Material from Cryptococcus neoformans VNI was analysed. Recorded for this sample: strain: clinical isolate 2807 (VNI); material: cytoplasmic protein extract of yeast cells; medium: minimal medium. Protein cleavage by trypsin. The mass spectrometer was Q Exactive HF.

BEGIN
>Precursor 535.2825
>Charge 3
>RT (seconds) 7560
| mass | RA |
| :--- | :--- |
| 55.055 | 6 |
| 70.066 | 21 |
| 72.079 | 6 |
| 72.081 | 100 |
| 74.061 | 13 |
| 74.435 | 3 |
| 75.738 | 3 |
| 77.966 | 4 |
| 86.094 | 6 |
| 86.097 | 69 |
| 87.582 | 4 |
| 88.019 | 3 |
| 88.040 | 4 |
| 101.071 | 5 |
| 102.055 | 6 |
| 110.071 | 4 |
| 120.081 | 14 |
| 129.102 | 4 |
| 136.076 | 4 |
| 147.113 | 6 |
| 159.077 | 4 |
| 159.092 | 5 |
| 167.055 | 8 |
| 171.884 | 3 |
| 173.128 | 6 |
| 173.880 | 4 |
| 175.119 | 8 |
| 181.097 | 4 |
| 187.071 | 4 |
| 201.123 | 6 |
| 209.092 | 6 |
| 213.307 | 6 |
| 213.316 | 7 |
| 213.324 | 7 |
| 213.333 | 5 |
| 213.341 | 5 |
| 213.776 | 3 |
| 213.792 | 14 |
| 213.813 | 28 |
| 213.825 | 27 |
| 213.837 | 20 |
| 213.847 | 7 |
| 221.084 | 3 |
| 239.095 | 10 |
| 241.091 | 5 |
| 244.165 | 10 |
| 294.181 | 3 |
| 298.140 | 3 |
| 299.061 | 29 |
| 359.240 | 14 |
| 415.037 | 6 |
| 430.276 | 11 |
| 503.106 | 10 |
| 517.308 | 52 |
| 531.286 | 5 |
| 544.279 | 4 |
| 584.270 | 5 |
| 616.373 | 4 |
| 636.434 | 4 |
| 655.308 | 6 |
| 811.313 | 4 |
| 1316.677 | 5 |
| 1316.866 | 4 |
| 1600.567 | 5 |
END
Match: EPLFDAVDTVSAALR (confidence 90%)
Mods: none
Chemical formula: C71H114N18O24
Monoisotopic mass: 1602.8253 Da
Precursor mass error: +0.2 ppm
Matched intensity: 53%
Backbone bonds with an ion: 5 of 14
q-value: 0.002
Measured neutral mass: 1602.826 Da
Order taken from the database: E1-T9, A13-L14
Fragment ions: y1 175.119, y3 359.240, y4 430.276, y5 517.308, y6 616.373, b2-18 209.092, b5-18 584.270, b6-18 655.308, a1 102.055, int(SA) 159.077, int(TV-28) 173.128, int(DA) 187.071, int(TV) 201.123, int(PLFDA) 544.279, P immonium 70.066, V immonium 72.081, T immonium 74.061, L/I immonium 86.097, D immonium 88.040, F immonium 120.081